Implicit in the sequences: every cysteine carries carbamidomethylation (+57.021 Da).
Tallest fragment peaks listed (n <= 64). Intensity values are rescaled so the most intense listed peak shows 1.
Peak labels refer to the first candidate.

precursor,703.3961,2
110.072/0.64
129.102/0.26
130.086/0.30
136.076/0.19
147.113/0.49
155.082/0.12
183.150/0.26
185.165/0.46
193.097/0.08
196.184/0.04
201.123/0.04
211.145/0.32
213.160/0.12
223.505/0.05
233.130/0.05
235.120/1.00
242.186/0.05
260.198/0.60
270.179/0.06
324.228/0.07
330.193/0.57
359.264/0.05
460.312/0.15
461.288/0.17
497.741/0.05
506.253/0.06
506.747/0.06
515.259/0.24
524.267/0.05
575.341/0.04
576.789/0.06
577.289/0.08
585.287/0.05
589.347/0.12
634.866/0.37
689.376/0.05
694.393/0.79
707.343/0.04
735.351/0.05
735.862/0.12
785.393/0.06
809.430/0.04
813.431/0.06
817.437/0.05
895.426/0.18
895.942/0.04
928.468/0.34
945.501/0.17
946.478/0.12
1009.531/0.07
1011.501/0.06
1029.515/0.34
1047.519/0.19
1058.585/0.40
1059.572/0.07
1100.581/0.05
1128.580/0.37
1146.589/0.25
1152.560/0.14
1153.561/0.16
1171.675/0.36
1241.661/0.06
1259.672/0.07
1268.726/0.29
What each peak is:
147.113,y(1)
260.198,y(2)
359.264,y(3)
460.312,y(4)
575.341,y(5)
689.376,y(6)
817.437,y(7)
945.501,y(8)
1058.585,y(9)
1171.675,y(10)
1268.726,y(11)
634.866,y(11)^2
235.120,b(2)
461.288,b(4)
589.347,b(5)
946.478,b(8)
1047.519,b(9)
524.267,b(9)^2
1146.589,b(10)
1259.672,b(11)
129.102,y(1)-H2O
130.086,y(1)-NH3
242.186,y(2)-H2O
330.193,b(3)-H2O
813.431,b(7)-H2O
928.468,b(8)-H2O
1029.515,b(9)-H2O
515.259,b(9)-H2O^2
1128.580,b(10)-H2O
1241.661,b(11)-H2O
694.393,parent-H2O^2
183.150,internal-PL-CO
185.165,internal-VI-CO
201.123,internal-TV
211.145,internal-PL
213.160,internal-VI
324.228,internal-PLL
110.072,Imm-H
Best candidate: HPLLQQNDTVIK 99%
Modified residues: none
Formula: C62H104N18O19
Calculated monoisotopic mass: 1404.7725 Da
Precursor mass error: +3.6 ppm
Share of listed intensity explained: 83%
Backbone bonds with an ion: 11 of 11
Precursor neutral mass: 1404.778 Da
Residues whose order the peaks leave open: none

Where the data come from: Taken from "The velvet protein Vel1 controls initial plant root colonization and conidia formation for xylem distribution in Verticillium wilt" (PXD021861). Biological source: Verticillium dahliae JR2. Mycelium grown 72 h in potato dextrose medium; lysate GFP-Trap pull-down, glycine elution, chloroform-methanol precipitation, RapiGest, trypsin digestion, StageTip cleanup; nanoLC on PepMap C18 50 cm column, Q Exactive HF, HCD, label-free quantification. Experimental condition: strain: JR2; material: vegetative mycelium; medium: potato dextrose medium; time: 72 h growth; extract: GFP-Trap affinity pull-down eluate. The peptides come from proteins digested with trypsin. Data were collected with HCD fragmentation on Q Exactive HF.